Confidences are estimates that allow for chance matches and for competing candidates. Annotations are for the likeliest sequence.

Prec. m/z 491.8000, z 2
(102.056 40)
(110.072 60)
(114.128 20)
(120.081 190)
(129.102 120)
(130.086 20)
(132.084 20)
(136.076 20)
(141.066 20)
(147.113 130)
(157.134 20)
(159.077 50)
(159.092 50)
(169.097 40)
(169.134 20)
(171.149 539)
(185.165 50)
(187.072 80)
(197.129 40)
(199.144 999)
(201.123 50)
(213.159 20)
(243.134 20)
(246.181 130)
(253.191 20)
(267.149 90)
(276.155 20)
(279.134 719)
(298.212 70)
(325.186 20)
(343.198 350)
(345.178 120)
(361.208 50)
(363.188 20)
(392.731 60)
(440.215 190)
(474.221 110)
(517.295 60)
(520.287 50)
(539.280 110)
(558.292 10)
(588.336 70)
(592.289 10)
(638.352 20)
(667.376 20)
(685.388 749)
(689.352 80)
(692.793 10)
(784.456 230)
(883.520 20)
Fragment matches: 129.102 y1-H2O, 130.086 y1-NH3, 147.113 y1, 169.097 int PA, 169.134 int VP-CO, 171.149 a2, 197.129 int VP, 199.144 b2, 246.181 y2, 298.212 b3, 325.186 int VPAG, 343.198 y7²⁺, 361.208 y3, 392.731 y8²⁺, 440.215 int PAGVD, 517.295 y5, 539.280 int PAGVDV, 588.336 y6, 667.376 y7-H2O, 685.388 y7, 784.456 y8, 883.520 y9
Hits:
- VVVPAGVDVK (prob. 99%)
Mods: none; Formula: C45H79N11O13; Monoisotopic mass: 981.5859 Da; Precursor mass error: -0.4 ppm; Cleavages seen: 8 of 9; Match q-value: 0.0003; Neutral mass: 981.585 Da; Order not fixed by the main ion series: G6-V7

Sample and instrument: The digestion used trypsin. Mass spectrometer: Q Exactive.